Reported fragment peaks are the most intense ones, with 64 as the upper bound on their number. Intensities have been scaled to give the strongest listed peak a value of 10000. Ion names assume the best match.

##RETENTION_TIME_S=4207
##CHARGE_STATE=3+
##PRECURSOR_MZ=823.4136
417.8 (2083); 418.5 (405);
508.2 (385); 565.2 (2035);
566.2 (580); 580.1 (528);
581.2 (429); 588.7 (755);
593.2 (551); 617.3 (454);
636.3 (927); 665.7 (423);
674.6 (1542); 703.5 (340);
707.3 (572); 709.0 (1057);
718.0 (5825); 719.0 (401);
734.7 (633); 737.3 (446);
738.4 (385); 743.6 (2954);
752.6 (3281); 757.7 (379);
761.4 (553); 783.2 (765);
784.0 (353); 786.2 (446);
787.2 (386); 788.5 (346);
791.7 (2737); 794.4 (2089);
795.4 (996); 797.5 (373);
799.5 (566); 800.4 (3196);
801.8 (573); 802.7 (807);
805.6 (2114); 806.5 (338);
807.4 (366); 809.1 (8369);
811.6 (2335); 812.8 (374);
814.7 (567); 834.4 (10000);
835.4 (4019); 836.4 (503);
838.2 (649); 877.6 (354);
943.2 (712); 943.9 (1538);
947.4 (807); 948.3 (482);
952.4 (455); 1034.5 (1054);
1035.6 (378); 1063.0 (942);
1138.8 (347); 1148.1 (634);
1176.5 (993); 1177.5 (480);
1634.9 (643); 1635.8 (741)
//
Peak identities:
508.2 → y3
565.2 → y4
636.3 → y5
737.3 → y6
834.4 → y7
417.8 → y7++
947.4 → y8
1034.5 → y9
703.5 → y13++
838.2 → y16++
593.2 → b3
707.3 → b4
794.4 → b5
1176.5 → b9
617.3 → b10++
674.6 → b11++
718.0 → b12++
952.4 → b17++
1063.0 → b19++
709.0 → b12-H2O++
809.1 → b14-H2O++
943.9 → b17-H2O++ or b17-NH3++
566.2 → y4 iso1
795.4 → b5 iso1
835.4 → y7 iso1
1035.6 → y9 iso1
1177.5 → b9 iso1
Matches:
1. (tmt)-SFENSPGDLGNSSLPTAGYK(ac)R (0.99)
Formula: C104[13C]4H167N28[15N]O37
Mass error: +0.3 ppm
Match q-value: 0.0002
Organism: Homo sapiens
Order not fixed by the main ion series: S1-E3, P6-D8, K20-R21

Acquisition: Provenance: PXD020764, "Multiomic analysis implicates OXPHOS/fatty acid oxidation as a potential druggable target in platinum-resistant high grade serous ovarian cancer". The sample under study is from Homo sapiens. Recorded for this sample: material: cells; health: high grade serous ovarian cancer; extract: acetyl-lysine peptide enrichment (acetylome); multiplexed conditions: cell line pairs (platinum-sensitive and resistant), carboplatin 8 h, 24 h or vehicle, plus bridge channel. Digested with trypsin. The spectra come from Orbitrap Fusion, and fragmentation was by CID. Fragment m/z values are accurate only to about 0.5.